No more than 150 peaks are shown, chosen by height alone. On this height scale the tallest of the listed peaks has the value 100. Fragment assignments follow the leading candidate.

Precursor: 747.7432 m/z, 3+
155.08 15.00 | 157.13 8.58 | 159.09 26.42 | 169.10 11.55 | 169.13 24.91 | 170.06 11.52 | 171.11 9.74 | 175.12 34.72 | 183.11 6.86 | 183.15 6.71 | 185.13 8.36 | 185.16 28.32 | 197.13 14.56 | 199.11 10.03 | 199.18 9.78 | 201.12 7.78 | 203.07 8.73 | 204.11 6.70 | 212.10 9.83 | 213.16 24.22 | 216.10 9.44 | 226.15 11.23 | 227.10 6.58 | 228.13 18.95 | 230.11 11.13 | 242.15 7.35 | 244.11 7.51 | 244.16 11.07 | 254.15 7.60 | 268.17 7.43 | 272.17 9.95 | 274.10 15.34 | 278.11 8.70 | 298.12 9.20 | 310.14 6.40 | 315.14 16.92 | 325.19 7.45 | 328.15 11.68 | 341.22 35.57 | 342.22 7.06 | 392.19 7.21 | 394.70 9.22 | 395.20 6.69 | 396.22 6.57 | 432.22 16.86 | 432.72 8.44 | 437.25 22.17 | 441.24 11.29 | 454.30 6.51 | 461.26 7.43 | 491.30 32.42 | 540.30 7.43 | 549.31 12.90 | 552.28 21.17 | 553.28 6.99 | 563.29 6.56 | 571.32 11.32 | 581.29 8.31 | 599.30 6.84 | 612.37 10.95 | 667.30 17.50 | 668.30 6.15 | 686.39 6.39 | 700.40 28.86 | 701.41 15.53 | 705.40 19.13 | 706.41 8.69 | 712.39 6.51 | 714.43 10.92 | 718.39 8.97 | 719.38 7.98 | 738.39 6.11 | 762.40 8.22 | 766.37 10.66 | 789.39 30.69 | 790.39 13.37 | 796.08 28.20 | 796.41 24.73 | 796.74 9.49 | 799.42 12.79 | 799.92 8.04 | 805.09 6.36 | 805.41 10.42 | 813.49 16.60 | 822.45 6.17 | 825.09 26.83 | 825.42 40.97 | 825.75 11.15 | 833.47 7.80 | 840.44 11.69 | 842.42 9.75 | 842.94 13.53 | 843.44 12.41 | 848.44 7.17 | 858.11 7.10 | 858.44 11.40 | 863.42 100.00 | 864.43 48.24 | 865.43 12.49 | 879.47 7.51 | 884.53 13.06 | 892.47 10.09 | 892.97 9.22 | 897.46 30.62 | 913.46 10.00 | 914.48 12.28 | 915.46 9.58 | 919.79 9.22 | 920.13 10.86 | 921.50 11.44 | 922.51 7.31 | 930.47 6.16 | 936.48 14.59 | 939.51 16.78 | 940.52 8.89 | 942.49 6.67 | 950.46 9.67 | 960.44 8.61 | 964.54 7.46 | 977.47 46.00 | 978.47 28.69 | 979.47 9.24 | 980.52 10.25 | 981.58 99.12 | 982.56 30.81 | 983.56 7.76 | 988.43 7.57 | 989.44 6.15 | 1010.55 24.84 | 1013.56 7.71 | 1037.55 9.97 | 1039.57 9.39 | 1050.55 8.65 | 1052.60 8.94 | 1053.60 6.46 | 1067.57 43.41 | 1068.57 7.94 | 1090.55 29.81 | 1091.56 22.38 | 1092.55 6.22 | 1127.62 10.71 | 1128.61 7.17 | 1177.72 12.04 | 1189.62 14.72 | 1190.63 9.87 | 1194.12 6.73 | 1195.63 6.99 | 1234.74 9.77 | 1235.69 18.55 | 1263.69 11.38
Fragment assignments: y1+ +R = 175.12, y3+ +YV = 437.25, y4+ +D = 552.28, y5+ +D = 667.30, y6+ +V = 766.37, y7+ +P = 863.42, y7++ = 432.22, y8+ +N = 977.47, y9+ +L = 1090.55, y10+ +V = 1189.62, b2+ +IV = 213.16, b3+ +Q = 341.22, b4+ +I = 454.30, b6+ +GT = 612.37, b9+ +PTE = 939.51, b10+ +I = 1052.60, y8-NH3+ = 960.44, y17-NH3++ = 942.49, b9-H2O+ = 921.50, a2+ = 185.16, PTE-H2O internal = 310.14, LNP internal = 325.19, PTE internal = 328.15, PTEI internal = 441.24, PTEIV internal = 540.30, b3+ isotope = 342.22, y7++ isotope = 432.72, y4+ isotope = 553.28, y5+ isotope = 668.30, y7+ isotope = 864.43, y7+ 2nd isotope = 865.43, b9-H2O+ isotope = 922.51, b9+ isotope = 940.52, y8+ isotope = 978.47, y8+ 2nd isotope = 979.47, b10+ isotope = 1053.60, y9+ isotope = 1091.56, y9+ 2nd isotope = 1092.55, y10+ isotope = 1190.63
Interpretation: IVQIGTPTEIVLNPVDDYVR
Confidence in the match: 99%
Other possibilities: none
Modified residues: none | Bond coverage: 14 of 19 | From protein: Quaternary amine transport ATP-binding protein (SPO1132, Q5LUC2) | Protein's organism: Ruegeria pomeroyi | Measured neutral mass: 2240.208 Da

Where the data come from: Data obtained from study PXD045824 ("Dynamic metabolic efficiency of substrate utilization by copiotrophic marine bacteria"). The study's record names Alteromonas macleodii and Ruegeria pomeroyi DSS-3. Sample conditions: strain: DSS-3; material: cells; medium: glucose + acetate. The proteins had been digested by trypsin. The spectra were recorded on Orbitrap Fusion.